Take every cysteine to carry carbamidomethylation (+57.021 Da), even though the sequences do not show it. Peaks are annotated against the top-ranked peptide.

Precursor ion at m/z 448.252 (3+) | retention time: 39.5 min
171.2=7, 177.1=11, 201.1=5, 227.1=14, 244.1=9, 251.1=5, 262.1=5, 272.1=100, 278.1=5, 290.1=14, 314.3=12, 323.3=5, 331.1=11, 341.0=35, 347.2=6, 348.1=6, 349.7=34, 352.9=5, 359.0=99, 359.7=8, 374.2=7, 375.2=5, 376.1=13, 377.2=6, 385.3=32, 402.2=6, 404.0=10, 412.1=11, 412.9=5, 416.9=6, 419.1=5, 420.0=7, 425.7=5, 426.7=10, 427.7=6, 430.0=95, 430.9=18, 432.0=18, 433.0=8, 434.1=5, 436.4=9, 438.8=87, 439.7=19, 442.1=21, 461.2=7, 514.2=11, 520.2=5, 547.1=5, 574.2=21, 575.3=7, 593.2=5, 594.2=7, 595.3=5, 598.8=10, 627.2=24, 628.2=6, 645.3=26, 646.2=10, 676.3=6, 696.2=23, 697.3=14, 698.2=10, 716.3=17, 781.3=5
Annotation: {"b7(2+)": 314.3, "b8-H2O(2+) or b8-NH3(2+)": 341.0, "y3": 347.2, "b8(2+)": 349.7, "y7(2+)": 359.0, "b9-H2O(2+)": 376.1, "b9(2+)": 385.3, "y4": 461.2, "b6": 514.2, "y5": 574.2, "y5 iso1": 575.3, "b13(2+)": 598.8, "b7": 627.2, "b7 iso1": 628.2, "y6": 645.3, "y6 iso1": 646.2, "y7": 716.3}
Likeliest peptide: RGGADGIAAINTVK
ID confidence: high, 99%
Could also be: -
Chemical formula: C56H99N19O19 | Matched intensity: 36% | Bond coverage: 7 of 13 | Protein match: NAD-dependent dihydropyrimidine dehydrogenase subunit PreA (preA, Q8X643) | Protein positions: 191-204 | Measured neutral mass: 1341.734 Da

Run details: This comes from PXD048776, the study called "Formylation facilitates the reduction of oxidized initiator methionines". Organism of origin: Escherichia coli. The study asks how formylation or acetylation of initiator methionines affects their oxidation and their enzymatic reduction by methionine sulfoxide reductases. These two runs appear to be in vitro assays of a formylated MobB N-terminal substrate reduced by MsrA or by MsrB. Conditions of this sample: method: C18 nanoLC, Orbitrap Fusion Lumos, positive mode, DDA CID. Digestion: trypsin. Spectra were acquired by CID fragmentation. MS2 resolution: low (0.5 m/z tolerance).